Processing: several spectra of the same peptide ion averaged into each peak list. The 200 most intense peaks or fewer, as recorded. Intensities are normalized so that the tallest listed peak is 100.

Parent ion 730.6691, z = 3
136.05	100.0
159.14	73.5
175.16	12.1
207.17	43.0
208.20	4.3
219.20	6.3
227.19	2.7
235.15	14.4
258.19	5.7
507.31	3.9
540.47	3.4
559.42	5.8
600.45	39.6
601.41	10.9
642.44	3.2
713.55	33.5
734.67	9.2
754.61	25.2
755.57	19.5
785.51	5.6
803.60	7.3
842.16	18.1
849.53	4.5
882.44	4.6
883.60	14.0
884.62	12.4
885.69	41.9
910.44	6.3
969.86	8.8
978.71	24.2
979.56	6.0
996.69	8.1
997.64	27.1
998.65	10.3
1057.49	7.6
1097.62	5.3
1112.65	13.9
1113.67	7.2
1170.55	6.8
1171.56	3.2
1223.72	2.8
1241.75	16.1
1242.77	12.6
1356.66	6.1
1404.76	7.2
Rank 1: YAWSDYYEDHFILPSQR (0.99)
PTMs: none
Elemental formula: C103H136N24O30
Order taken from the database: Y1-A2, D5-Y6, H10-F11, L13-Q16
Explained peaks:
175.16,y_1 +R
600.45,y_5
713.55,y_6 +I
997.64,y_8 +HF
1112.65,y_9 +D
1241.75,y_10 +E
1404.76,y_11 +Y
842.16,y_13^2+ +DY
885.69,y_14^2+ +S
978.71,y_15^2+ +W
235.15,b_2 +YA
1223.72,y_10-H2O
207.17,a_2
969.86,y_15-H2O^2+ or y_15-NH3^2+
136.05,imm(Y)
159.14,imm(W)
601.41,y_5 isotope
998.65,y_8 isotope
1113.67,y_9 isotope
1242.77,y_10 isotope

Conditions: The sample was prepared from Zea mays. Fragmentation technique: HCD. Fragment tolerance: 0.5 m/z.